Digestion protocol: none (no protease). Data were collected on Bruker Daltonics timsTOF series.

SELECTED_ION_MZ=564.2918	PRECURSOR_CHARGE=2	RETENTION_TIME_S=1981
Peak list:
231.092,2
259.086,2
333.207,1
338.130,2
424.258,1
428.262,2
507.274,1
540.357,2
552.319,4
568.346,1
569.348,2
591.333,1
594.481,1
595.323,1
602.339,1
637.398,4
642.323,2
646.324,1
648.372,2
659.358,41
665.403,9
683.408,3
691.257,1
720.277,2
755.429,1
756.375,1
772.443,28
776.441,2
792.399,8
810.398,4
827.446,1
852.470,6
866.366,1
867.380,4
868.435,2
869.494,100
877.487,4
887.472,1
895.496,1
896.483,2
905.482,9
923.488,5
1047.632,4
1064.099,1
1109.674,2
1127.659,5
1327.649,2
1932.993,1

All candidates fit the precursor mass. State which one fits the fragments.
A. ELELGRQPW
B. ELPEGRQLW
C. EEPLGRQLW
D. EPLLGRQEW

EEPLGRQLW (C).

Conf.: 0.99
Matched peaks: 602.34 [y4]; 659.36 [y5]; 772.44 [y6]; 869.49 [y7]; 259.09 [b2]; 810.40 [b7]; 923.49 [b8]; 642.32 [y5-NH3]; 852.47 [y7-NH3]; 338.13 [b3-H2O]; 792.40 [b7-H2O]; 905.48 [b8-H2O]; 231.09 [a2]; 895.50 [a8]; 424.26 [PLGR internal]; 552.32 [PLGRQ internal]; 665.40 [PLGRQL internal]